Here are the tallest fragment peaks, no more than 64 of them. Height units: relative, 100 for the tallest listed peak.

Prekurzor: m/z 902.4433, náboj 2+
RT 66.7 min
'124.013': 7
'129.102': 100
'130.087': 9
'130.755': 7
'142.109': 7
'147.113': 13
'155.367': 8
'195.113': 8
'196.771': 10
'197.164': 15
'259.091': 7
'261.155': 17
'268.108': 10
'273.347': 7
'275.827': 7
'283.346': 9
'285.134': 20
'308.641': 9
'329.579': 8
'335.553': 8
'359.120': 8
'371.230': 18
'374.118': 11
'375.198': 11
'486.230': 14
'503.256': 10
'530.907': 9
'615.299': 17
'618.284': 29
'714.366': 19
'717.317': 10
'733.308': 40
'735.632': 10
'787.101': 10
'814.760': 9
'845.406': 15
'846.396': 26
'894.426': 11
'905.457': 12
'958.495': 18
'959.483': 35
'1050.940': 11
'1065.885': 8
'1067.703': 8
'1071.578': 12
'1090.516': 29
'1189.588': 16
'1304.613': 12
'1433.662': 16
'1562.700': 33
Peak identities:
  147.113 y1 +K
  261.155 y2 +N
  375.198 y3 +N
  503.256 y4 +Q
  618.284 y5 +D
  733.308 y6 +D
  846.396 y7 +L
  959.483 y8 +L
  1090.516 y9 +M
  1189.588 y10 +V
  1304.613 y11 +D
  1433.662 y12 +E
  1562.700 y13 +E
  371.230 b3 +KIE
  615.299 b5 +ED
  714.366 b6 +V
  845.406 b7 +M
  958.495 b8 +L
  1071.578 b9 +L
  129.102 y1-18
  130.087 y1-17
  486.230 y4-17
  259.091 internal-EE
  359.120 internal-DDQ
  374.118 internal-EED
Candidates, best first:
1. KIEEDVMLLDDQNNK (confidence 0.99)
Modifications: none | Molecular formula: C75H126N20O29S | Monoisotopic mass: 1802.8720 Da | Precursor mass error: +0.0 ppm | Explained intensity: 69% | Bond coverage: 13 of 14 | Taxon: Dicentrarchus labrax | Neutral mass: 1802.872 Da | Order not fixed by the main ion series: K1-I2

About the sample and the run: The origin of the sample is Dicentrarchus labrax. The protein sample was treated with trypsin for digestion. Acquisition instrument: Q Exactive.